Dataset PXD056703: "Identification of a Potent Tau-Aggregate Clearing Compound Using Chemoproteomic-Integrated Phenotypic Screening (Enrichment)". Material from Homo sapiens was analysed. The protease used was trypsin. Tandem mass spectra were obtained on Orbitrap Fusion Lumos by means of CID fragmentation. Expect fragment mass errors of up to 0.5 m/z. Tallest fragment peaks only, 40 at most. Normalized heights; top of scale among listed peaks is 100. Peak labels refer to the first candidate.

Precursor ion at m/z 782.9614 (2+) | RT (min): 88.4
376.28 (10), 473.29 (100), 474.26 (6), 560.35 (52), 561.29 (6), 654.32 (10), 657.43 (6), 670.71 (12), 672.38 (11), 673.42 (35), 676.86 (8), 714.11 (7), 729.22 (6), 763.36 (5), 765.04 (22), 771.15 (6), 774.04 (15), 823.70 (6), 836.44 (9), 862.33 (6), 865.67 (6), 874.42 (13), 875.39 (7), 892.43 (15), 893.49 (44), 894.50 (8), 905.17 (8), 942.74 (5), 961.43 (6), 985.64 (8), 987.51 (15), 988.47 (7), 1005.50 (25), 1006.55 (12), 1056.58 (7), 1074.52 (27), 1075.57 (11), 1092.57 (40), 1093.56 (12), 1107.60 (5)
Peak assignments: 376.28 [y1], 473.29 [y2], 474.26 [y2 isotope], 560.35 [y3], 561.29 [y3 isotope], 654.32 [b7-H2O], 672.38 [b7], 673.42 [y4], 676.86 [y11++], 774.04 [prec-H2O++], 836.44 [y5], 874.42 [b9-H2O], 892.43 [b9], 893.49 [y6], 894.50 [y6 isotope], 987.51 [b10-H2O], 1005.50 [b10], 1006.55 [y7], 1074.52 [b11-H2O], 1075.57 [b11-H2O isotope], 1092.57 [b11], 1093.56 [b11 isotope], 1107.60 [y8]
Best hit: VISGTTLGYLSPK(tmt) (prob. 0.99)
Modifications: a TMT 6/10/11-plex tag on K13
Calculated mass: 1563.9075 Da
Precursor error: +0.5 ppm
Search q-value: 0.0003
Protein match: Double-stranded RNA-binding protein Staufen homolog 2 (STAU2, Q9NUL3)
Residues: 430-442
Observed mass: 1563.908 Da